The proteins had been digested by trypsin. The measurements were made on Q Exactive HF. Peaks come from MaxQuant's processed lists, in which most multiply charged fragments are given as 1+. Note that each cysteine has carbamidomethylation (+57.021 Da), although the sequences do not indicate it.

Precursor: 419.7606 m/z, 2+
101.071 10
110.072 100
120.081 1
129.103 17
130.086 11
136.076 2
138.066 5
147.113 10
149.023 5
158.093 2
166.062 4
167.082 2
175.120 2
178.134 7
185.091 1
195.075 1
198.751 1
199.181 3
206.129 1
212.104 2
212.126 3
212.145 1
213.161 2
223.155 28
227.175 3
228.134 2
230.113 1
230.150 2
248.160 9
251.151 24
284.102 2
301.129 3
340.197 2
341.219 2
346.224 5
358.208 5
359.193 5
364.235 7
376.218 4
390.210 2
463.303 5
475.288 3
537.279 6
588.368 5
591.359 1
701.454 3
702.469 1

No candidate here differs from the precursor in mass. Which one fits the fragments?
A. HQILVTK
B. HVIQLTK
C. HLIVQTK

C
The counts of b and y ions that match are 4 for A, 4 for B and 10 for C.

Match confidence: secure
Fragment matches:
101.071  Imm-Q
110.072  Imm-H
129.103  y1-H2O
130.086  y1-NH3
147.113  y1
199.181  LI-CO internal
212.104  QT-H2O internal
213.161  IV internal
223.155  a2
227.175  LI internal
228.134  VQ internal
230.113  QT internal
230.150  y2-H2O
248.160  y2
251.151  b2
341.219  IVQ internal
346.224  b3-H2O
358.208  y3-H2O
359.193  y3-NH3
364.235  b3
376.218  y3
463.303  b4
475.288  y4
588.368  y5
591.359  b5
701.454  y6